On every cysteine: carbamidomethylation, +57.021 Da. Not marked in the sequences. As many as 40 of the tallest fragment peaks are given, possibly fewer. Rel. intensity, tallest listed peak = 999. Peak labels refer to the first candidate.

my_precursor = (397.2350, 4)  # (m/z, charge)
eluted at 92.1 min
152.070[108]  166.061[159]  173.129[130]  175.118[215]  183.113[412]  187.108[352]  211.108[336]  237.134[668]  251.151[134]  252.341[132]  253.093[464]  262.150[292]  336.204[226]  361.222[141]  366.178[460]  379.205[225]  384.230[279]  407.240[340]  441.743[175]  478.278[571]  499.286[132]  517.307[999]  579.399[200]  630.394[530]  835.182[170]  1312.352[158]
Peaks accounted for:
175.118 → y1
262.150 → y2
361.222 → y3
517.307 → y5
630.394 → y6
384.230 → y7++
441.743 → y8++
237.134 → b2
336.204 → b3
407.240 → b4
478.278 → b5
187.108 → internal VS
251.151 → internal HL
253.093 → internal DH
366.178 → internal LDH
379.205 → internal HVAA
Best match: VHVAAILDHLGVVSR - 99%
Calculated mass: 1584.9100 Da; Share of listed intensity explained: 76%; Measured neutral mass: 1584.911 Da; Stretches of unproven order: V1-H2, G11-V12

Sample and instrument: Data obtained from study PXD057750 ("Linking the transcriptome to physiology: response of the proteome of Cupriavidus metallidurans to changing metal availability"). Sampled organism(s): Cupriavidus metallidurans CH34. The sample: medium: Tris-buffered mineral salt medium with sodium gluconate. Peptides were generated by digestion with trypsin. The instrument in this experiment was Orbitrap Exploris 480; ions were fragmented by HCD.